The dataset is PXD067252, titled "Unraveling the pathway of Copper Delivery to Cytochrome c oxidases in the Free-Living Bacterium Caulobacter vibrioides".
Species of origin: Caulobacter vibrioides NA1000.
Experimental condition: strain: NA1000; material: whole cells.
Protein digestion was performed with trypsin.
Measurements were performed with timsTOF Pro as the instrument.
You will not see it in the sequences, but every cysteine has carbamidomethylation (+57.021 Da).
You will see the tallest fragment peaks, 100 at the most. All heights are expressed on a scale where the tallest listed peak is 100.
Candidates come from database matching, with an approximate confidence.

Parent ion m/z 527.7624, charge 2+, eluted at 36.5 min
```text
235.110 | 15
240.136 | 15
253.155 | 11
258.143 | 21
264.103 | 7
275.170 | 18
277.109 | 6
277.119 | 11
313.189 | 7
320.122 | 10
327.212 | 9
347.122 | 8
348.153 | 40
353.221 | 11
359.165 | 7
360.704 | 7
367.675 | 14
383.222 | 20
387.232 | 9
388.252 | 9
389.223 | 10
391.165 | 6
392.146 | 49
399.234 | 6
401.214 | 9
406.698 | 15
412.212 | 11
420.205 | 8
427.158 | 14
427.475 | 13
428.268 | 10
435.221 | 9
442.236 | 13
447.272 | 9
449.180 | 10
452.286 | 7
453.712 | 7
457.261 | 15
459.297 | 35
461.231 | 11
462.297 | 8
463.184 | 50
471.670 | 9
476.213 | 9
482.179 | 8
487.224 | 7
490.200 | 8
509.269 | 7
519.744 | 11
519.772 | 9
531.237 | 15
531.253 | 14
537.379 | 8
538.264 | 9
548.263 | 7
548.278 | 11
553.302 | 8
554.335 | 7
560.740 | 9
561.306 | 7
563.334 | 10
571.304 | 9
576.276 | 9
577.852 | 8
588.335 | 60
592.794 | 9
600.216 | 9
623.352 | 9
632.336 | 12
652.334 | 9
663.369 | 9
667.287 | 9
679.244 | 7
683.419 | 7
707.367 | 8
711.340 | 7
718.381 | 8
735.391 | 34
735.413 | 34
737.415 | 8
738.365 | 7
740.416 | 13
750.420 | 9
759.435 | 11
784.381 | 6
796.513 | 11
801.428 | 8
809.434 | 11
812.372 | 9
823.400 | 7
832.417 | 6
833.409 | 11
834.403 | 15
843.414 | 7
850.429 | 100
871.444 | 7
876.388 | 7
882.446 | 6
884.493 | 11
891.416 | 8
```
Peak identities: 258.143 [y2-17] | 275.170 [y2] | 313.189 [ALQ internal] | 320.122 [b3] | 348.153 [FEA internal] | 388.252 [y3] | 392.146 [DFE internal] | 449.180 [b4-18] | 459.297 [y4] | 463.184 [DFEA internal] | 571.304 [y5-17] | 588.335 [y5] | 718.381 [y6-17] | 735.413 [y6] | 832.417 [y7-18] | 833.409 [y7-17] | 850.429 [y7]
Possible peptides:
1) GFDFEALQK (confidence 99%)
Modifications: none; Calculated monoisotopic mass: 1053.5131 Da; Bonds covered: 6 of 8; Organism: Caulobacter vibrioides; Measured neutral mass: 1053.510 Da; Residues whose order the peaks leave open: G1-F2, Q8-K9